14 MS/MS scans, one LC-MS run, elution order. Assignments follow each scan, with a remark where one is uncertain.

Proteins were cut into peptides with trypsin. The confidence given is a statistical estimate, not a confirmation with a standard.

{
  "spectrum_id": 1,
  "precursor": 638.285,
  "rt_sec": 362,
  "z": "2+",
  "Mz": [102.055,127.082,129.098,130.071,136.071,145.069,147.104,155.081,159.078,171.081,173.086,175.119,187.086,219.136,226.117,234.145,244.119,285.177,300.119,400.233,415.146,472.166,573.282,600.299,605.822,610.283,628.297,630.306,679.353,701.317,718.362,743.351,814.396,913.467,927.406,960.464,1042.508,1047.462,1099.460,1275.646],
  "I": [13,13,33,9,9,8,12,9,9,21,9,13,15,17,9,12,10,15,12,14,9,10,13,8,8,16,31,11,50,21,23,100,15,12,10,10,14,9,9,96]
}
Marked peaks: y1 175.119; y3 400.233; y6 718.362; y8 960.464; a2 159.078; immonium E 102.055
Proposed peptide: GEENQGNFPQR (leaning)
Precursor neutral mass: 1274.555 Da

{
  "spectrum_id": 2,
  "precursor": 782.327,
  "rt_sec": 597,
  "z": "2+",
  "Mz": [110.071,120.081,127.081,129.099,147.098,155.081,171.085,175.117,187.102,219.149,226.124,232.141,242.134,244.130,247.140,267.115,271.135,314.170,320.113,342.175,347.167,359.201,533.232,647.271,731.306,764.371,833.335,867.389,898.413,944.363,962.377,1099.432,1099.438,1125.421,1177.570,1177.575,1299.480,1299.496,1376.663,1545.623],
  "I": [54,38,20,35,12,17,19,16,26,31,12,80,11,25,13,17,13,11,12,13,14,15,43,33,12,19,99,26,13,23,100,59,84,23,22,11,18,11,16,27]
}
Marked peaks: y1 175.117; y2 232.141; y3 347.167; y5 533.232; y6 647.271; y8 833.335; y9 962.377; y10 1099.438; b2 247.140; b5 731.306; y9-H2O 944.363; y11-H2O 1299.496; a2 219.149; immonium H 110.071; immonium F 120.081
Proposed peptide: VFW[Dioxidation]HEGENGEDGR (fairly confident)
Modified residues: dioxidation on W3 | Precursor neutral mass: 1562.639 Da | Order not fixed by the main ion series: V1-F2, G6-E7, G9-E10

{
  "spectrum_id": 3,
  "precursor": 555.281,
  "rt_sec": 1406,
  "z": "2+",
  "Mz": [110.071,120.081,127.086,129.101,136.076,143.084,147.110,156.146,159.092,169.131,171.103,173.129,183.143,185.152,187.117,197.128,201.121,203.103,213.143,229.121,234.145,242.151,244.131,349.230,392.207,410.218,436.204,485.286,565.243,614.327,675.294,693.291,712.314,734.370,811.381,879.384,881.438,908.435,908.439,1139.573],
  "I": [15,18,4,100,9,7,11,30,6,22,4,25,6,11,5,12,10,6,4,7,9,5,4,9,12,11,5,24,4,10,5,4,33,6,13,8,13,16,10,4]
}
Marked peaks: y2 234.145; y4 436.204; y5 565.243; y6 712.314; y7 811.381; y8 908.435; b2 201.121; y1-H2O 129.101; a2 173.129; PVFESD internal 675.294; immonium F 120.081
Proposed peptide: SLPVFESDSK at M+1 (confident)
Modified residues: none | Precursor neutral mass: 1108.547 Da (M+1 peak) | Order not fixed by the main ion series: S1-L2, S7-D8, S9-K10

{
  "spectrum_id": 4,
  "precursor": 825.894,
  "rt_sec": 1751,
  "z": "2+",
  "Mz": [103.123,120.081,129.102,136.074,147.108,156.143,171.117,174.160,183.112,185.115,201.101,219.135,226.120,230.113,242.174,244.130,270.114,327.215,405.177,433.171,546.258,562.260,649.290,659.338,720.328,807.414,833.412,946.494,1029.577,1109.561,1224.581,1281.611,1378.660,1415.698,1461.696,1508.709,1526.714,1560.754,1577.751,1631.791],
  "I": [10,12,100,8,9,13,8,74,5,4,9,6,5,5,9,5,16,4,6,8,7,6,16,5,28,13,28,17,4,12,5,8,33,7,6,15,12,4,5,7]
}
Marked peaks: y5 562.260; y6 649.290; y7 720.328; y8 833.412; y9 946.494; y10 1109.561; y11 1224.581; y12 1281.611; y13 1378.660; a3 244.130; APG internal 226.120; PGDY internal 433.171; PGDYL internal 546.258; PGDYLL internal 659.338; immonium Y 136.074
Proposed peptide: EAAPGDYLLASGSQDR at M+1 (confident)
Modified residues: none | Precursor neutral mass: 1649.773 Da (M+1 peak) | Order not fixed by the main ion series: E1-A3, G12-R16

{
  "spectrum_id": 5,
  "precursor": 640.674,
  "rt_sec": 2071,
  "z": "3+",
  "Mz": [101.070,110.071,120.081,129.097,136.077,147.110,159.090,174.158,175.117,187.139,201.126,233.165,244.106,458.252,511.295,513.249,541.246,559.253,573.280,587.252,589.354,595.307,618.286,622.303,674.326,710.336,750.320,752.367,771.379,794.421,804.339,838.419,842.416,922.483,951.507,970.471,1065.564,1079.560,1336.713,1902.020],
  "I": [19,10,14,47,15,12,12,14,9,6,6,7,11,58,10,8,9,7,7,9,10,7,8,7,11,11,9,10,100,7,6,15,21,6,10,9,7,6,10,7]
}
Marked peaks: y5 595.307; y6 710.336; y7 838.419; y8 951.507; y12 1336.713; b10-NH3 1065.564; a1 101.070; immonium F 120.081
Proposed peptide: QLENVSANIIKN[Deamidated]AETFK (fairly confident)
Modified residues: deamidation on N12 | Precursor neutral mass: 1919.000 Da | Order not fixed by the main ion series: Q1-V5, S6-I9, A13-K17

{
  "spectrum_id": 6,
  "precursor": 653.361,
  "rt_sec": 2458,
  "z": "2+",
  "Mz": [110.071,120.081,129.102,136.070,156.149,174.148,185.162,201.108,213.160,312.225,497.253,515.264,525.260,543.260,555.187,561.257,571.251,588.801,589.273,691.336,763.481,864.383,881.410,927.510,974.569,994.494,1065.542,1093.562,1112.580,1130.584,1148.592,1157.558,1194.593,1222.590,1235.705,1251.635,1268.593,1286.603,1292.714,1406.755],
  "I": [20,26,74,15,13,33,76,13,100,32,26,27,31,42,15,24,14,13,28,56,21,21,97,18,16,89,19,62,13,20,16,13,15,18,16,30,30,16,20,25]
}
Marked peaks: y6 691.336; y7 881.410; y8 994.494; y9 1093.562; b2 213.160; b3 312.225; y7-NH3 864.383; a2 185.162
Proposed peptide: VLVLW[Trp->Kynurenin]TANTER (doubtful)
Precursor neutral mass: 1304.707 Da

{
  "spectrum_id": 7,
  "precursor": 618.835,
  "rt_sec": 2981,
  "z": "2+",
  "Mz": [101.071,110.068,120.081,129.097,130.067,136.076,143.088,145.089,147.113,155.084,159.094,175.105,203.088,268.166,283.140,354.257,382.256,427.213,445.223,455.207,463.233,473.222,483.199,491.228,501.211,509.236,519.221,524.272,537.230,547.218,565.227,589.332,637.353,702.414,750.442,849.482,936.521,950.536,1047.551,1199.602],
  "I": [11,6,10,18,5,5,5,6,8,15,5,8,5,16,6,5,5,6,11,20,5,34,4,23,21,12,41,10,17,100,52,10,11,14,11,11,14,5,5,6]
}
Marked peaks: y1 147.113; y4 524.272; y5 637.353; y6 750.442; y7 936.521; y8-NH3 1047.551; b2-H2O 155.084; b3-H2O 283.140; immonium Q 101.071; immonium Y 136.076; immonium W 159.094
Proposed peptide: ATQWLIDYVK (confident)
Modified residues: none | Precursor neutral mass: 1235.655 Da | Order not fixed by the main ion series: A1-Q3, D7-V9

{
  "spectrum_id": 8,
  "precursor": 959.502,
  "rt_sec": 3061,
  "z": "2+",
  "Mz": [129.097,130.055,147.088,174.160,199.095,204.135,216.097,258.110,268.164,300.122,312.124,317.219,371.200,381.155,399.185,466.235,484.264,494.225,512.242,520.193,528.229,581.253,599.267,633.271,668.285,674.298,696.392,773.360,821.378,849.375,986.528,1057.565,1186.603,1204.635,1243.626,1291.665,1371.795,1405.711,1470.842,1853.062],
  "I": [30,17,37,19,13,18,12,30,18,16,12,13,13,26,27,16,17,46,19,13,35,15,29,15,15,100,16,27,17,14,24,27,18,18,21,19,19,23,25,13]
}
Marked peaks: y2 204.135; y3 317.219; y10 986.528; y11 1057.565; y12 1204.635; y13 1291.665; y14 1405.711; b3 268.164
Proposed peptide: LGPMLNSFAGANNVDVIGK at M+1 (fairly confident)
Modified residues: none | Precursor neutral mass: 1916.989 Da (M+1 peak) | Order not fixed by the main ion series: L1-P3, M4-L5, G10-V16, G18-K19

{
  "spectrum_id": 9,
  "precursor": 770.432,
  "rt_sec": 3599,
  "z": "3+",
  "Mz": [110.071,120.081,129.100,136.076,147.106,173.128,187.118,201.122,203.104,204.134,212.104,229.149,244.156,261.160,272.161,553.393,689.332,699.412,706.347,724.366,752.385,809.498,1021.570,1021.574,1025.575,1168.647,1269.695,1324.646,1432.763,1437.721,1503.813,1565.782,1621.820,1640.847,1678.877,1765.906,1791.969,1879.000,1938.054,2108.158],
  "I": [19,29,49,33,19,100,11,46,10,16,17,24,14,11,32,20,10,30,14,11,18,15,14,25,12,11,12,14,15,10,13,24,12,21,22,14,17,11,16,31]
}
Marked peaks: y2 204.134; y7 809.498; y9 1021.570; y10 1168.647; y11 1269.695; y12 1432.763; y13 1503.813; y13++ 752.385; y14 1640.847; y17 1938.054; y19 2108.158; b2 201.122; b3 272.161; b16 1765.906; b17 1879.000; b10-H2O 1021.574; a2 173.128; immonium H 110.071; immonium F 120.081; immonium Y 136.076
Proposed peptide: SIAVALLHAYTFPDHELLIGK at M+1 (confident)
Modified residues: none | Precursor neutral mass: 2308.274 Da (M+1 peak) | Order not fixed by the main ion series: S1-I2, A5-L7, P13-D14, H15-E16, G20-K21

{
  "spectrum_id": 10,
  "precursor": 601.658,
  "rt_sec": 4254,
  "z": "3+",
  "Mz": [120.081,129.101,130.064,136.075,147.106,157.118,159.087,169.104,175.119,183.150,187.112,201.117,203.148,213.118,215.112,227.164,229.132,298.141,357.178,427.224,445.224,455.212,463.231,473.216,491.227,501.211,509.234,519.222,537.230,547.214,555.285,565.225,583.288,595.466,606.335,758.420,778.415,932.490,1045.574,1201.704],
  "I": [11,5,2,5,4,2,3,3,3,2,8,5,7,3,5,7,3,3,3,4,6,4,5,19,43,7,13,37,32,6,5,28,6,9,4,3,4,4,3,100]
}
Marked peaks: y1 175.119; y3++ 187.112; b7 932.490; b8 1045.574; immonium F 120.081
Proposed peptide: Q[Deamidated]LWFTRVLRNDPTR (doubtful)
Precursor neutral mass: 1801.952 Da

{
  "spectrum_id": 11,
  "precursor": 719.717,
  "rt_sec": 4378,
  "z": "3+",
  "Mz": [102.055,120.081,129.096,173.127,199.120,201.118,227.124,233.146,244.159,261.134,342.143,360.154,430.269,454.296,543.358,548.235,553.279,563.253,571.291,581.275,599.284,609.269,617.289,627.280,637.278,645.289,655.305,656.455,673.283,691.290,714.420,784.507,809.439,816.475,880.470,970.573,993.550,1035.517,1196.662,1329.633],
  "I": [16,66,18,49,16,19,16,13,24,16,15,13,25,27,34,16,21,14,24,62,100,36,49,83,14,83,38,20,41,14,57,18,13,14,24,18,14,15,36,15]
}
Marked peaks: y4 454.296; y6 714.420; b11 1329.633; b9-H2O 1035.517; immonium E 102.055; immonium F 120.081
Proposed peptide: KVIDFFSESFEIPYPLPK at M+1 (tentative)
Precursor neutral mass: 2156.129 Da (M+1 peak)

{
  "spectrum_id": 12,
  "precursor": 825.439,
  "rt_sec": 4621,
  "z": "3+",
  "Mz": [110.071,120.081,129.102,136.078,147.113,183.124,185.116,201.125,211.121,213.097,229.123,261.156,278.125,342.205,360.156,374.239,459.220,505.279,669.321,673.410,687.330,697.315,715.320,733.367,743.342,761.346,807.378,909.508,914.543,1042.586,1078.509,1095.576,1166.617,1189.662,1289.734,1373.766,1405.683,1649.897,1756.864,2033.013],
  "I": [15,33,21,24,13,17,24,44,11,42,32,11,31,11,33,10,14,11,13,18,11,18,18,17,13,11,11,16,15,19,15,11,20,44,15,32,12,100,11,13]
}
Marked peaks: y1 147.113; y2 261.156; y3 374.239; y4 505.279; y9 1078.509; y12 1405.683; y15 1756.864; y17 2033.013; b2 229.123; b3 342.205; y1-H2O 129.102; a2 201.125; DIM internal 360.156; immonium H 110.071; immonium Y 136.078
Proposed peptide: EVLVYLTHLDVLDTEDIMLNK at M+1 (confident)
Modified residues: none | Precursor neutral mass: 2473.295 Da (M+1 peak) | Order not fixed by the main ion series: E1-V2, Y5-L6, T7-L9, D10-L12, D13-I17

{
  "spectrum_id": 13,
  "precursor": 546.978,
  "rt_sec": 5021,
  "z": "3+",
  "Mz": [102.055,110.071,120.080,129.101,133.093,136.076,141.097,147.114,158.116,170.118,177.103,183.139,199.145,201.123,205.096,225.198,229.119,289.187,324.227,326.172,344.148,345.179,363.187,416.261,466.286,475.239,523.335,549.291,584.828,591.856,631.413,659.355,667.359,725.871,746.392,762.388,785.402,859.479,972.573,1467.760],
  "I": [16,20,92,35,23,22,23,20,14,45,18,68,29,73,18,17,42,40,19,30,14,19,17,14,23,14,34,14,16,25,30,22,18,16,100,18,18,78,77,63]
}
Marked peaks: y5 659.355; y6 746.392; y7 859.479; y8 972.573; y10++ 591.856; b2 229.119; b6 667.359; a2 201.123; PIL internal 324.227; IDP internal 326.172; DID internal 344.148; immonium H 110.071; immonium F 120.080
Proposed peptide: LDIDPILLSIFSHR (fairly confident)
Modified residues: none | Precursor neutral mass: 1637.912 Da | Order not fixed by the main ion series: L1-D2, I3-D4, P5-I6, I10-R14

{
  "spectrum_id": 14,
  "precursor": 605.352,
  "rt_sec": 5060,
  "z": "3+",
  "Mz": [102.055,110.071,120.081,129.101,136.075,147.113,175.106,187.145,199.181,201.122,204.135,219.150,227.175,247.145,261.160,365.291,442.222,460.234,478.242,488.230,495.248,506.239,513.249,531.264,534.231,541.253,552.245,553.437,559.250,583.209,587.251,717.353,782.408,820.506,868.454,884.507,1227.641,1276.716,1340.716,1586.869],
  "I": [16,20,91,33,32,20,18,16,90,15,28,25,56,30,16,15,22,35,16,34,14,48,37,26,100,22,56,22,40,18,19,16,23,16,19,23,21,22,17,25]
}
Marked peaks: y1 147.113; y2 204.135; y8 884.507; y11 1227.641; y12 1340.716; y14 1586.869; b2 227.175; y1-H2O 129.101; y8-CH4SO 820.506; a2 199.181; immonium E 102.055; immonium H 110.071; immonium F 120.081
Proposed peptide: IIVFIDEVHM[Oxidation]LLGLGK at M+1 (leaning)
Precursor neutral mass: 1813.034 Da (M+1 peak)